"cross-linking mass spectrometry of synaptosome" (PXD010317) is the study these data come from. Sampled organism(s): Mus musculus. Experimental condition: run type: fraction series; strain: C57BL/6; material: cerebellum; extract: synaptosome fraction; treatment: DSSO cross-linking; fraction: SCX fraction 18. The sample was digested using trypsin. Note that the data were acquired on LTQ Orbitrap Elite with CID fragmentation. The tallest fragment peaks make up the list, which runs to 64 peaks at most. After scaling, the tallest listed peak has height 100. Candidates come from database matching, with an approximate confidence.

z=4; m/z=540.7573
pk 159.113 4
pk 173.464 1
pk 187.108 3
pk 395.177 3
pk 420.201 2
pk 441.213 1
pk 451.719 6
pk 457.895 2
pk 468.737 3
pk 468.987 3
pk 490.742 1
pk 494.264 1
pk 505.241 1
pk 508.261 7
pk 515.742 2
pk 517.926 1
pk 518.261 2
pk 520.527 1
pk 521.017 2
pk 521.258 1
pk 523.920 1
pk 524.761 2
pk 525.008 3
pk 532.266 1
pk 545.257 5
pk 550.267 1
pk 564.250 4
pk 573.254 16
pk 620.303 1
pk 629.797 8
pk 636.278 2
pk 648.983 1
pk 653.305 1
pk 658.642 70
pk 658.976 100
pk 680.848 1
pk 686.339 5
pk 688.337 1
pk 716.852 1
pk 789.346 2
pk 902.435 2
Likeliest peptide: SVDKDPM(ox)LLS(fo)GTHVMEGSGR [doubtful]
Measured neutral mass: 2159.000 Da
Peak identities:
y5 505.24
y6 636.28
y10 2+ 515.74
y11 2+ 573.25
y12 2+ 629.80
y12 3+ 420.20
y13 2+ 686.34
y13 3+ 457.90
y17 3+ 620.30
y18 3+ 658.64
b2 187.11
b5 545.26
b7 789.35
b7 2+ 395.18
b8 902.44
b8 2+ 451.72
b9 2+ 508.26
y11-H2O 2+ 564.25
a2 159.11
prec-CH4SO 4+ 524.76
prec-CH4SO 4+ 13C 525.01
y18 3+ 13C 658.98